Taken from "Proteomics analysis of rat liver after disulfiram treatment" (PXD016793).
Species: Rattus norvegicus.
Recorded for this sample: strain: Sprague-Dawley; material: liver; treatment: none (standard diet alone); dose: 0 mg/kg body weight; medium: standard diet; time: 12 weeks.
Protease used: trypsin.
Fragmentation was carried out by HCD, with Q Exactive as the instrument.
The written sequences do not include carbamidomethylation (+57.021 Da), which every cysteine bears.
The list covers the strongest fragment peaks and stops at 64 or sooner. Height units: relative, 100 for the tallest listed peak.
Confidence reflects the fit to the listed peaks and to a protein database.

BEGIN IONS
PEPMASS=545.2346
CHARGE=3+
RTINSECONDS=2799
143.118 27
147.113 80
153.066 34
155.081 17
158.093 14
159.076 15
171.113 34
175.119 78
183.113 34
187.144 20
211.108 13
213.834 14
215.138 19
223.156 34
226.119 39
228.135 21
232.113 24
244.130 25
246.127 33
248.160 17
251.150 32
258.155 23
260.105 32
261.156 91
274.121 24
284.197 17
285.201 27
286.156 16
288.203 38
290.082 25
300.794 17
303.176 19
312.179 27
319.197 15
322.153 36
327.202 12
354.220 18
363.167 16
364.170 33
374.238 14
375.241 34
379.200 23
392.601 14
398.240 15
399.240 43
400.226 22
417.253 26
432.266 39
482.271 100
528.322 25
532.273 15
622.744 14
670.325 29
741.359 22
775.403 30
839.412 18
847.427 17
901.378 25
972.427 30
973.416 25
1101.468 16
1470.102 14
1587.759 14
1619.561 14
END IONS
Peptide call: VCLCEACATQEHR - 0.99
Modifications: only the fixed ones; Precursor error: +0.8 ppm; From protein: E3 ubiquitin-protein ligase TRIM47 (Trim47, A6HKU0); Residues: 202-214; Taxon: Rattus norvegicus; Precursor neutral mass: 1632.682 Da
Annotated peaks: y1 +R = 175.119, y2 +H = 312.179, y5 +TQE = 670.325, y6 +A = 741.359, y8 +AC = 972.427, y9 +E = 1101.468, b2 +VC = 260.105, y1-NH3 = 158.093, y10-NH3 2+ = 622.744, a2 = 232.113